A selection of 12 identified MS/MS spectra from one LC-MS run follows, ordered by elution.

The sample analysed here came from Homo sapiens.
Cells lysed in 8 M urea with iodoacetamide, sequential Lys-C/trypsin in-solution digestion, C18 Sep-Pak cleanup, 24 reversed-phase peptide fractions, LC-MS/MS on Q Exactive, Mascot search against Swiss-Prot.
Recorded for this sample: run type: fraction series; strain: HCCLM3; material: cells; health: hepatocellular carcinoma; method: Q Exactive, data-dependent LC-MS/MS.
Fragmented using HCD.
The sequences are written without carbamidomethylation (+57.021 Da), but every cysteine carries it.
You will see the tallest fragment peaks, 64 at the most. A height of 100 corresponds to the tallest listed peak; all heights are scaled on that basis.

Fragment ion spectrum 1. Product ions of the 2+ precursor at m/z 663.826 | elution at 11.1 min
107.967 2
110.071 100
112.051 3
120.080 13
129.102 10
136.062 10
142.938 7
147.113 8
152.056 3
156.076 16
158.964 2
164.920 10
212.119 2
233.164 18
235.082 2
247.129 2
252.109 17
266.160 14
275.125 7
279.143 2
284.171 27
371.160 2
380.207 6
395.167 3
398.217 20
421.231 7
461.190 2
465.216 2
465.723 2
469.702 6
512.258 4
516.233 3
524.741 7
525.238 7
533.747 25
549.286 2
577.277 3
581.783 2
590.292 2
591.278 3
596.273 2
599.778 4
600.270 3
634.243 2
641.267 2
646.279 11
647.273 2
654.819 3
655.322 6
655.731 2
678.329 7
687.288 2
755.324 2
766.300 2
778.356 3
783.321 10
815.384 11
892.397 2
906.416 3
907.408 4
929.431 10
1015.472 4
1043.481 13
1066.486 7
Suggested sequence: FIHNHEQHHK, 99%
Formula: C59H83N21O15; Calculated mass: 1325.6378 Da; Matched intensity: 72%; From protein: Procollagen-lysine,2-oxoglutarate 5-dioxygenase 1 (PLOD1, Q02809)
Labelled peaks: 147.113 [y1], 284.171 [y2], 421.231 [y3], 549.286 [y4], 678.329 [y5], 815.384 [y6], 929.431 [y7], 465.216 [y7 2+], 1066.486 [y8], 533.747 [y8 2+], 590.292 [y9 2+], 398.217 [b3], 512.258 [b4], 778.356 [b6], 906.416 [b7], 1043.481 [b8], 129.102 [y1-H2O], 266.160 [y2-H2O], 524.741 [y8-H2O 2+], 525.238 [y8-NH3 2+], 581.783 [y9-NH3 2+], 380.207 [b3-H2O], 233.164 [a2], 654.819 [precursor-H2O 2+], 247.129 [internal HH-CO], 252.109 [internal HN], 275.125 [internal HH], 395.167 [internal HEQ], 110.071 [Imm-H], 120.080 [Imm-F]

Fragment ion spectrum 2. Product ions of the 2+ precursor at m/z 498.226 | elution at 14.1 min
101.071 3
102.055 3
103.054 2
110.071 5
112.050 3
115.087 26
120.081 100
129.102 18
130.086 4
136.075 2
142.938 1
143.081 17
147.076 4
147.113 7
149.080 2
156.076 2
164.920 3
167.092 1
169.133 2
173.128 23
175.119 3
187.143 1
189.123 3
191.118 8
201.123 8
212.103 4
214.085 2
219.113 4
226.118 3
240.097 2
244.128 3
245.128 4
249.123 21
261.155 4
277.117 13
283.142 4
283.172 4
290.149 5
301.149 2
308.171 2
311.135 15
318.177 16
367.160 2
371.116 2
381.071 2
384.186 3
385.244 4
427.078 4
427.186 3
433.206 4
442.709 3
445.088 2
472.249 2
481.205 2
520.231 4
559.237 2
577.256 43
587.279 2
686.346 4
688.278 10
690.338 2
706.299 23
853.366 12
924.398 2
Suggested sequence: AAFEGSDGNK, 99%
Formula: C41H62N12O17; Calculated mass: 994.4356 Da; Matched intensity: 68%; From protein: U2 snRNP-associated SURP motif-containing protein (U2SURP, O15042)
Labelled peaks: 147.113 [y1], 261.155 [y2], 318.177 [y3], 433.206 [y4], 520.231 [y5], 577.256 [y6], 706.299 [y7], 853.366 [y8], 427.186 [y8 2+], 924.398 [y9], 143.081 [b2], 290.149 [b3], 129.102 [y1-H2O], 130.086 [y1-NH3], 244.128 [y2-NH3], 301.149 [y3-NH3], 115.087 [a2], 191.118 [internal AF-CO], 219.113 [internal AF], 249.123 [internal FE-CO], 277.117 [internal FE], 102.055 [Imm-E], 120.081 [Imm-F]

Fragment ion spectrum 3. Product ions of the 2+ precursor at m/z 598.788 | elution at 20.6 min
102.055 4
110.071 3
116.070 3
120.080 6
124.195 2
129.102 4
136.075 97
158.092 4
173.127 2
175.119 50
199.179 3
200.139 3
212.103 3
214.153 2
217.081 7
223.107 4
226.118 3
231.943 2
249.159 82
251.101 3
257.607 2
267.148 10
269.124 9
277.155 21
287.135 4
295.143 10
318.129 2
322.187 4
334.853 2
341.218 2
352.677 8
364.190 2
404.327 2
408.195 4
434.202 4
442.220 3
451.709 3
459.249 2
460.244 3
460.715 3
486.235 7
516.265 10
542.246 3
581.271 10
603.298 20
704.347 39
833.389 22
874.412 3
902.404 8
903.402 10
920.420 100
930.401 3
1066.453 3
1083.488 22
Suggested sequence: IYSETSGHFR, 99%
Formula: C53H77N15O17; Calculated mass: 1195.5622 Da; Matched intensity: 85%; From protein: Annexin A10 (ANXA10, Q9UJ72)
Labelled peaks: 175.119 [y1], 322.187 [y2], 459.249 [y3], 516.265 [y4], 603.298 [y5], 704.347 [y6], 352.677 [y6 2+], 833.389 [y7], 920.420 [y8], 460.715 [y8 2+], 1083.488 [y9], 542.246 [y9 2+], 277.155 [b2], 364.190 [b3], 158.092 [y1-NH3], 442.220 [y3-NH3], 408.195 [y7-H2O 2+], 902.404 [y8-H2O], 903.402 [y8-NH3], 451.709 [y8-H2O 2+], 1066.453 [y9-NH3], 249.159 [a2], 217.081 [internal SE], 223.107 [internal YS-CO], 251.101 [internal YS], 318.129 [internal SET], 102.055 [Imm-E], 110.071 [Imm-H], 120.080 [Imm-F], 136.075 [Imm-Y]

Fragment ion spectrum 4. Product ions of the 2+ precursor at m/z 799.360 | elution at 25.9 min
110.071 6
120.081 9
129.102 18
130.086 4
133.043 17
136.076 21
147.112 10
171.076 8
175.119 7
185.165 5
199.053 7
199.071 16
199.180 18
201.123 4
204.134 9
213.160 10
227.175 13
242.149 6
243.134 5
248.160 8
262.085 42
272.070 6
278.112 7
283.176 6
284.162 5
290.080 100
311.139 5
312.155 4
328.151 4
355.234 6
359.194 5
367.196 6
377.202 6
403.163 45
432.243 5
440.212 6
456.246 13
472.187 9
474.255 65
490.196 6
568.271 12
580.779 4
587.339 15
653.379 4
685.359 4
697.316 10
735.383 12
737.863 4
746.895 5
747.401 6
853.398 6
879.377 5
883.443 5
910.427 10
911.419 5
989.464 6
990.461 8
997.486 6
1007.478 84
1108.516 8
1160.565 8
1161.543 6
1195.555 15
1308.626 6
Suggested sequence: CELSTPGGVENSYGK, 99%
Formula: C66H104N18O26S; Calculated mass: 1596.7090 Da; Matched intensity: 57%; From protein: Activating signal cointegrator 1 complex subunit 3 (ASCC3, Q8N3C0)
Labelled peaks: 147.112 [y1], 204.134 [y2], 367.196 [y3], 568.271 [y5], 697.316 [y6], 853.398 [y8], 910.427 [y9], 1007.478 [y10], 1108.516 [y11], 1195.555 [y12], 290.080 [b2], 403.163 [b3], 490.196 [b4], 129.102 [y1-H2O], 130.086 [y1-NH3], 989.464 [y10-H2O], 272.070 [b2-H2O], 472.187 [b4-H2O], 133.043 [a1], 262.085 [a2], 201.123 [internal LS], 243.134 [internal EL], 440.212 [internal PGGVE], 136.076 [Imm-Y]

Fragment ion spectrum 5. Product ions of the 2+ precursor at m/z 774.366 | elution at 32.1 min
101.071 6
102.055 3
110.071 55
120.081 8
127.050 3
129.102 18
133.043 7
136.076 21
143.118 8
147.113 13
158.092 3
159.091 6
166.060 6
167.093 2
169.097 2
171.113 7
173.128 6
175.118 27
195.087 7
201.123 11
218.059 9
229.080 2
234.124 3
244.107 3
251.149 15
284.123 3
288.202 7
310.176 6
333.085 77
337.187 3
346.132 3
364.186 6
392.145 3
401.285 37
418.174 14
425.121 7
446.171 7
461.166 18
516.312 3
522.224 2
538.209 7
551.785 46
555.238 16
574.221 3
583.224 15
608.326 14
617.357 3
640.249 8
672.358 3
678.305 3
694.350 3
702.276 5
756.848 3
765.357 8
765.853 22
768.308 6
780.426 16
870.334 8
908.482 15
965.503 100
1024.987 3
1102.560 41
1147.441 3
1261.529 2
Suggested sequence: CGDIHGQYTDLLR, 99%
Formula: C65H102N20O22S; Calculated mass: 1546.7198 Da; Matched intensity: 75%; From protein: Serine/threonine-protein phosphatase PP1-beta catalytic subunit (PPP1CB, P62140)
Labelled peaks: 175.118 [y1], 288.202 [y2], 401.285 [y3], 516.312 [y4], 617.357 [y5], 780.426 [y6], 908.482 [y7], 965.503 [y8], 1102.560 [y9], 551.785 [y9 2+], 608.326 [y10 2+], 694.350 [y12 2+], 218.059 [b2], 333.085 [b3], 446.171 [b4], 583.224 [b5], 640.249 [b6], 768.308 [b7], 1147.441 [b10], 574.221 [b10 2+], 158.092 [y1-NH3], 678.305 [b12-H2O 2+], 133.043 [a1], 418.174 [a4], 765.357 [precursor-H2O 2+], 765.853 [precursor-NH3 2+], 167.093 [internal HG-CO], 195.087 [internal HG], 251.149 [internal IH], 101.071 [Imm-Q], 110.071 [Imm-H], 136.076 [Imm-Y]

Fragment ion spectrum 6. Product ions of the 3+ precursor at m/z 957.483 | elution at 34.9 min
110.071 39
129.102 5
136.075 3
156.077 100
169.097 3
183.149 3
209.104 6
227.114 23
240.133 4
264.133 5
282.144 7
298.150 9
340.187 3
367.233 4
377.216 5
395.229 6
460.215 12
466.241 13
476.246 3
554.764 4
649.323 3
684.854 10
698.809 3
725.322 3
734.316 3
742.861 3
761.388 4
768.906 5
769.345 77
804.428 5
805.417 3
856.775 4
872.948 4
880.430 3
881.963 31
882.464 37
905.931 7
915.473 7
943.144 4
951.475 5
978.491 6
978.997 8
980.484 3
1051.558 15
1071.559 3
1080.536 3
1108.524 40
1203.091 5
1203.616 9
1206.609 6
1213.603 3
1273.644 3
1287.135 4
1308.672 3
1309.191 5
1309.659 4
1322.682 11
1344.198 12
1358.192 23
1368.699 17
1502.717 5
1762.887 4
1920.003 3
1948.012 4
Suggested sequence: TSDRPPDPLEPPSLPAERPGPPTPAAAH, 90%
Formula: C126H196N36O41; Calculated mass: 2869.4359 Da; Matched intensity: 81%; From protein: Mitochondrial antiviral-signaling protein (MAVS, Q7Z434)
Labelled peaks: 156.077 [y1], 227.114 [y2], 298.150 [y3], 466.241 [y5], 761.388 [y8], 915.473 [y10], 1071.559 [y11], 1368.699 [y14], 684.854 [y14 2+], 881.963 [y18 2+], 1051.558 [y21 2+], 460.215 [b4], 769.345 [b7], 1108.524 [b10], 554.764 [b10 2+], 978.491 [b18 2+], 1203.091 [b23 2+], 1287.135 [b25 2+], 1322.682 [b26 2+], 1358.192 [b27 2+], 209.104 [y2-H2O], 872.948 [y18-H2O 2+], 742.861 [b14-H2O 2+], 1080.536 [a10], 951.475 [precursor-H2O 3+], 169.097 [internal PA], 240.133 [internal PAA], 264.133 [internal PPS-H2O], 282.144 [internal PPS], 340.187 [internal PLE], 395.229 [internal PPSL], 110.071 [Imm-H], 882.464 [y18 2+ iso1], 978.997 [b18 2+ iso1]

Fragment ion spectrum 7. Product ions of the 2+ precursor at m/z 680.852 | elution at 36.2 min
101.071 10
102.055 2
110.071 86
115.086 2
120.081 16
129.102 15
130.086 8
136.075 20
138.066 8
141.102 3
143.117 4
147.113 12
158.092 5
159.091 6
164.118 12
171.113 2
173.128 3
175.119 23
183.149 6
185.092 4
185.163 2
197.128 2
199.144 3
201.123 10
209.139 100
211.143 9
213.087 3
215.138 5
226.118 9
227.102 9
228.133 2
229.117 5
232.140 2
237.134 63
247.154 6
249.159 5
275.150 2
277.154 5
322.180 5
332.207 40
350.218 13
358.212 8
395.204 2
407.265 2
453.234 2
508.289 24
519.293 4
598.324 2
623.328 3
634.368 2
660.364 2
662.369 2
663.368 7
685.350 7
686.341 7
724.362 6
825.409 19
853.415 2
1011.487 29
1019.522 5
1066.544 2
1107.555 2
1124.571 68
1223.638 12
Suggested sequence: HVLWTTDIYGR, 99%
Formula: C63H93N17O17; Calculated mass: 1359.6935 Da; Matched intensity: 71%; From protein: Leucine-rich repeat-containing protein 14 (LRRC14, Q15048)
Labelled peaks: 175.119 [y1], 232.140 [y2], 395.204 [y3], 508.289 [y4], 724.362 [y6], 825.409 [y7], 1011.487 [y8], 1124.571 [y9], 1223.638 [y10], 237.134 [b2], 350.218 [b3], 853.415 [b7], 158.092 [y1-NH3], 1107.555 [y9-NH3], 332.207 [b3-H2O], 209.139 [a2], 201.123 [internal DI-CO], 229.117 [internal DI], 249.159 [internal IY-CO], 277.154 [internal IY], 110.071 [Imm-H], 136.075 [Imm-Y], 159.091 [Imm-W]

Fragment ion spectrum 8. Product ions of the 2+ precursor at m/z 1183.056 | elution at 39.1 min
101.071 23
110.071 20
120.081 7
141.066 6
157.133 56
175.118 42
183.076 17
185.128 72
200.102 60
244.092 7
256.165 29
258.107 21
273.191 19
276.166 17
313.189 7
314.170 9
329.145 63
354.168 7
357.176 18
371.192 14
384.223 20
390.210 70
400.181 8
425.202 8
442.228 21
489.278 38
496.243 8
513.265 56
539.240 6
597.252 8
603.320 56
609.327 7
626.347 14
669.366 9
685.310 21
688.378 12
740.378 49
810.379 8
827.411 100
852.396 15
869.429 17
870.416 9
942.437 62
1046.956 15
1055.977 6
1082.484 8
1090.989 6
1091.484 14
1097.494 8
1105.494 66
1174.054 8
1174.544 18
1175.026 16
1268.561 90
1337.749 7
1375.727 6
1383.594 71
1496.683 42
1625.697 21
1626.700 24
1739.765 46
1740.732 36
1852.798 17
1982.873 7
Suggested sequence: AIAQELNELDYYDSHNVNTR, 99%
Formula: C101H153N29O37; Calculated mass: 2364.0982 Da; Matched intensity: 84%; From protein: Alpha-actinin-4 (ACTN4, O43707)
Labelled peaks: 175.118 [y1], 276.166 [y2], 390.210 [y3], 489.278 [y4], 603.320 [y5], 740.378 [y6], 827.411 [y7], 942.437 [y8], 1105.494 [y9], 1268.561 [y10], 1383.594 [y11], 1496.683 [y12], 1625.697 [y13], 1739.765 [y14], 1090.989 [y18 2+], 185.128 [b2], 256.165 [b3], 384.223 [b4], 513.265 [b5], 626.347 [b6], 869.429 [b8], 810.379 [y7-NH3], 1046.956 [y17-NH3 2+], 1082.484 [y18-NH3 2+], 496.243 [b5-NH3], 609.327 [b6-NH3], 157.133 [a2], 1174.054 [precursor-H2O 2+], 1174.544 [precursor-NH3 2+], 200.102 [internal AQ], 244.092 [internal NE], 258.107 [internal QE], 313.189 [internal IAQ], 329.145 [internal AQE], 357.176 [internal ELN], 371.192 [internal QEL], 442.228 [internal IAQE], 101.071 [Imm-Q], 110.071 [Imm-H], 1091.484 [y18 2+ iso1], 1626.700 [y13 iso1]

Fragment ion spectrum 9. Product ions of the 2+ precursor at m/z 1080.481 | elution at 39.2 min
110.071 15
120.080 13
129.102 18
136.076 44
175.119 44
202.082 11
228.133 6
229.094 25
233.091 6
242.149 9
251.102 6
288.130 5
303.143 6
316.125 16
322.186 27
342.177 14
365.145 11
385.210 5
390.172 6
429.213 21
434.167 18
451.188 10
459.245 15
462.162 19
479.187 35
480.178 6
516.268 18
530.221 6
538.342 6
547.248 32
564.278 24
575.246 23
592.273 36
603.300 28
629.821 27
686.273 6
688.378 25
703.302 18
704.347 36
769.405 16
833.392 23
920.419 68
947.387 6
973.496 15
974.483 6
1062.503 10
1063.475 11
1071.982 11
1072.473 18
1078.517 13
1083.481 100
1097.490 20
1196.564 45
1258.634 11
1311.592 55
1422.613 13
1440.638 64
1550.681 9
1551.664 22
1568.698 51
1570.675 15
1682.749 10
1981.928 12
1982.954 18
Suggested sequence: YSNNLQEDIYSETSGHFR, 99%
Formula: C93H134N26O34; Calculated mass: 2158.9556 Da; Matched intensity: 72%; From protein: Annexin A10 (ANXA10, Q9UJ72)
Labelled peaks: 175.119 [y1], 322.186 [y2], 459.245 [y3], 516.268 [y4], 603.300 [y5], 704.347 [y6], 833.392 [y7], 920.419 [y8], 1083.481 [y9], 1196.564 [y10], 1311.592 [y11], 1440.638 [y12], 1568.698 [y13], 251.102 [b2], 365.145 [b3], 479.187 [b4], 592.273 [b5], 1422.613 [y12-H2O], 1550.681 [y13-H2O], 1551.664 [y13-NH3], 233.091 [b2-H2O], 462.162 [b4-NH3], 575.246 [b5-NH3], 703.302 [b6-NH3], 564.278 [a5], 1071.982 [precursor-NH3 2+], 202.082 [internal SN], 228.133 [internal NL], 229.094 [internal NN], 242.149 [internal LQ], 316.125 [internal SNN], 342.177 [internal NNL], 110.071 [Imm-H], 120.080 [Imm-F], 136.076 [Imm-Y]

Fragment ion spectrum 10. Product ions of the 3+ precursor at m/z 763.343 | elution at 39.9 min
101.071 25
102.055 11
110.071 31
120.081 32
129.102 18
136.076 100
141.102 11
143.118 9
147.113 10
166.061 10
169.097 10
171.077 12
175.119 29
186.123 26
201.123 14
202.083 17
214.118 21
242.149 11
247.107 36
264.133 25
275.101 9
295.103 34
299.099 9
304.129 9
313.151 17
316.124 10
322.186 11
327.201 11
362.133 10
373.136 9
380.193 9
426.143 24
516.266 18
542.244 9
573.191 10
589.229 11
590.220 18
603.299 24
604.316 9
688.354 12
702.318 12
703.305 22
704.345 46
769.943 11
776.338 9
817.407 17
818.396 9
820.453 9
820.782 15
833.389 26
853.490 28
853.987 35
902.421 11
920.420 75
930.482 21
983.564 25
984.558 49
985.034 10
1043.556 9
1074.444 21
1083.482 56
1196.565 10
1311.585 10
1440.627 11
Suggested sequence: QYSNNLQEDIYSETSGHFR, 99%
Formula: C98H142N28O36; Calculated mass: 2287.0142 Da; Matched intensity: 55%; From protein: Annexin A10 (ANXA10, Q9UJ72)
Labelled peaks: 175.119 [y1], 322.186 [y2], 516.266 [y4], 603.299 [y5], 704.345 [y6], 833.389 [y7], 920.420 [y8], 1083.482 [y9], 542.244 [y9 2+], 1196.565 [y10], 1311.585 [y11], 1440.627 [y12], 776.338 [y13-NH3 2+], 275.101 [b2-NH3], 362.133 [b3-NH3], 589.229 [b5-H2O], 590.220 [b5-NH3], 702.318 [b6-H2O], 703.305 [b6-NH3], 1074.444 [b9-H2O], 101.071 [a1], 264.133 [a2], 202.083 [internal SN], 242.149 [internal LQ], 316.124 [internal SNN], 373.136 [internal QED], 102.055 [Imm-E], 110.071 [Imm-H], 120.081 [Imm-F], 136.076 [Imm-Y]

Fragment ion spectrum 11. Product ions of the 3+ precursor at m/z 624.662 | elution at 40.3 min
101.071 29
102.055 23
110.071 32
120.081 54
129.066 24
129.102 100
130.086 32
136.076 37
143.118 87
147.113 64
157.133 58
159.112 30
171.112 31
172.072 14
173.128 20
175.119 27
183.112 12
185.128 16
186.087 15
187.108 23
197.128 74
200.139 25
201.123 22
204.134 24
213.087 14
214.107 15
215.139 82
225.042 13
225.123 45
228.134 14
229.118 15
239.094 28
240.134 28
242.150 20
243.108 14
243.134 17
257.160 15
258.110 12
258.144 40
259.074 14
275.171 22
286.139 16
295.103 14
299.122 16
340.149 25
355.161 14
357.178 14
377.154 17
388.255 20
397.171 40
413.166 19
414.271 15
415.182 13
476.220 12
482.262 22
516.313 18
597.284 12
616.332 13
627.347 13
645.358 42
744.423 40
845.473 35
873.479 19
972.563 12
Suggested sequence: EIN[Deamidated]GISVANQTVEQLQK, 99%
Formula: C79H134N22O30; Calculated mass: 1870.9636 Da; Matched intensity: 44%; From protein: Peripheral plasma membrane protein CASK (CASK, O14936)
Labelled peaks: 147.113 [y1], 275.171 [y2], 388.255 [y3], 516.313 [y4], 645.358 [y5], 744.423 [y6], 845.473 [y7], 243.134 [b2], 415.182 [b4], 129.102 [y1-H2O], 130.086 [y1-NH3], 257.160 [y2-H2O], 258.144 [y2-NH3], 627.347 [y5-H2O], 225.123 [b2-H2O], 340.149 [b3-H2O], 397.171 [b4-H2O], 597.284 [b6-H2O], 102.055 [a1], 215.139 [a2], 286.139 [internal IN[Deamidated]G], 357.178 [internal VEQ], 101.071 [Imm-Q]

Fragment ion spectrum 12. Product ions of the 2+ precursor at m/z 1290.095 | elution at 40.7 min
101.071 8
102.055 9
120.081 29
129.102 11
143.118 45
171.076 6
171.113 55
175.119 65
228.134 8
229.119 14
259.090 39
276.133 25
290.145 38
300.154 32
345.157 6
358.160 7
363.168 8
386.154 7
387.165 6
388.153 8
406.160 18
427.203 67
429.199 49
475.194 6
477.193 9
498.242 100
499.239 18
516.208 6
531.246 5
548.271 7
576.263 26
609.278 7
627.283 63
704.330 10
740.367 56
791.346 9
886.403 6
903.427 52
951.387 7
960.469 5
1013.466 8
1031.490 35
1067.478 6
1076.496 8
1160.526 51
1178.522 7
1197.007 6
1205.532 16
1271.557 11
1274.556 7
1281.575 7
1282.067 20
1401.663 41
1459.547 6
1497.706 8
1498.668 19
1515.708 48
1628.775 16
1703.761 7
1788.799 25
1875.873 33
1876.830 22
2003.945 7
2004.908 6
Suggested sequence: AVEEFQSCLNLQEQYLEAHDR, 99%
Formula: C110H167N31O39S; Calculated mass: 2578.1758 Da; Matched intensity: 89%; From protein: Nuclear autoantigenic sperm protein (NASP, P49321)
Labelled peaks: 175.119 [y1], 290.145 [y2], 427.203 [y3], 498.242 [y4], 627.283 [y5], 740.367 [y6], 903.427 [y7], 1031.490 [y8], 1160.526 [y9], 1401.663 [y11], 1515.708 [y12], 1628.775 [y13], 1788.799 [y14], 1875.873 [y15], 2003.945 [y16], 171.113 [b2], 300.154 [b3], 429.199 [b4], 576.263 [b5], 704.330 [b6], 791.346 [b7], 951.387 [b8], 1178.522 [b10], 609.278 [y5-H2O], 886.403 [y7-NH3], 1013.466 [y8-H2O], 1271.557 [y10-NH3], 1497.706 [y12-H2O], 1498.668 [y12-NH3], 1067.478 [y17-NH3 2+], 1274.556 [b11-NH3], 143.118 [a2], 548.271 [a5], 1281.575 [precursor-NH3 2+], 228.134 [internal LN], 229.119 [internal VE], 259.090 [internal EE], 276.133 [internal FQ], 345.157 [internal FQS-H2O], 358.160 [internal VEE], 363.168 [internal FQS], 406.160 [internal EEF], 475.194 [internal SCLN], 101.071 [Imm-Q], 102.055 [Imm-E], 120.081 [Imm-F], 1282.067 [precursor-NH3 2+ iso1]